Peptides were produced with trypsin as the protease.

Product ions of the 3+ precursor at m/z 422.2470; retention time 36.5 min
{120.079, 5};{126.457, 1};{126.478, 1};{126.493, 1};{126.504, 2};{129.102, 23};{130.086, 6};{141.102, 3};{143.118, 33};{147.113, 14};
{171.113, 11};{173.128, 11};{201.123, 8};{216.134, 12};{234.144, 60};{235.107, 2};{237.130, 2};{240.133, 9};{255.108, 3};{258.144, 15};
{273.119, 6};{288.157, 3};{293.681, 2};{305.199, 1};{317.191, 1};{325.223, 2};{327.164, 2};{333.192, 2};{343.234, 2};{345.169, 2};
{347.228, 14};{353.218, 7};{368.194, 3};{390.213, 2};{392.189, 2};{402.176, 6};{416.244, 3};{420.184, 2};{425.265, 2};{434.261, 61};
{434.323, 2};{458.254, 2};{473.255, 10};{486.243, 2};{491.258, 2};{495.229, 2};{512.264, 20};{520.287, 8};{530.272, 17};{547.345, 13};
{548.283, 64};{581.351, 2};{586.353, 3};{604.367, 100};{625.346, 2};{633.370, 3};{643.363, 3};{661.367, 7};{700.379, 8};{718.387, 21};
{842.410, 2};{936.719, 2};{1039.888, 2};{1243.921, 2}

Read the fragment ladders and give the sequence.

Precursor at m/z 422.2470 and 3+, hence neutral mass 1263.719 Da.

y ladder (C-terminus first), start = water + proton (19.018):
y1 147.113: +128.095 = K
y2 234.144: +87.031 = S
y3 347.228: +113.084 = L/I
y4 434.261: +87.033 = S
y5 547.345: +113.084 = L/I
y6 604.367: +57.022 = G
MH+ minus the last y ion: 660.36 = a stretch of undetermined residues

b series, read from the N-terminus, beginning at a proton (1.007):
b? 333.192: +332.185 = a stretch of undetermined residues
b? 390.213: +57.021 = G
b? 491.258: +101.045 = T
b? 548.283: +57.025 = G
b? 661.367: +113.084 = L/I
b? 718.387: +57.020 = G

These steps get as far as <gap 332.185>GTGLGLSLSK, leaving the gaps open. L = Leu or Ile.

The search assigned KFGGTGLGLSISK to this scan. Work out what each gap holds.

- KFG: calculated 332.185, observed 332.185
Its calculated mass is 1263.719 Da, and the precursor gives 1263.719.

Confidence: 99%
Ion assignments:
y(1): 147.113
y(2): 234.144
y(3): 347.228
y(4): 434.261
y(5): 547.345
y(6): 604.367
b(3): 333.192
b(4): 390.213
b(5): 491.258
b(6): 548.283
b(7): 661.367
b(8): 718.387
b(9)++: 416.244
y(1)-H2O: 129.102
y(1)-NH3: 130.086
y(2)-H2O: 216.134
y(6)-H2O: 586.353
y(6)-H2O++: 293.681
b(5)-H2O: 473.255
b(5)-H2O++: 237.130
b(6)-H2O: 530.272
b(8)-H2O: 700.379
a(3): 305.199
a(6): 520.287
a(7): 633.370
int. GL-CO: 143.118
int. GL: 171.113
int. LS-CO: 173.128
int. LS: 201.123
int. GLS-H2O: 240.133
int. GLS: 258.144
int. GGTG: 273.119
int. SIS: 288.157
Imm-F: 120.079